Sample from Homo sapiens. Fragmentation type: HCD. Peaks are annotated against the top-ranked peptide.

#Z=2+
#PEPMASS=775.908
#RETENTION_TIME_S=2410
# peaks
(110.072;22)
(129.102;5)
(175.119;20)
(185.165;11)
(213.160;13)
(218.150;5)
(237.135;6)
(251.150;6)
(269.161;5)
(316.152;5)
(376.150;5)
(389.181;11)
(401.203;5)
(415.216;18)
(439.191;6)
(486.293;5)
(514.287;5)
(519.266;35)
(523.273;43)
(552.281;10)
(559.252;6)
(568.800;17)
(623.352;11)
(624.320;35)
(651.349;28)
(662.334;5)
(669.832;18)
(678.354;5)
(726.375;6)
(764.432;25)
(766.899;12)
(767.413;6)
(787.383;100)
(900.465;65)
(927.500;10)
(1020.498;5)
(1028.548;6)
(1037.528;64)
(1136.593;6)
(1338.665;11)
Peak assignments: Imm-H at 110.072; y_1 at 175.119; a_2 at 185.165; b_2 at 213.160; int. VH at 237.135; int. HL at 251.150; int. LSD at 316.152; b_4 at 415.216; int. SDVH at 439.191; a_5 at 486.293; b_5 at 514.287; y_8²⁺ at 519.266; y_4 at 523.273; y_9²⁺ at 568.800; a_6 at 623.352; y_5 at 624.320; b_6 at 651.349; y_11²⁺ at 669.832; y_12²⁺ at 726.375; b_7 at 764.432; prec-H2O²⁺ at 766.899; y_6 at 787.383; y_7 at 900.465; b_8 at 927.500; y_8-NH3 at 1020.498; b_9 at 1028.548; y_8 at 1037.528; y_9 at 1136.593; y_11 at 1338.665
Proposed sequence: VLSDVHLYTPNHR (confidence 0.99)
Modified residues: none
Backbone bonds with an ion: 9 of 12
Protein match: Methyltransferase-like protein 22 (METTL22, Q9BUU2)
Position in protein: 20-32
Protein's organism: Homo sapiens
Precursor neutral mass: 1549.801 Da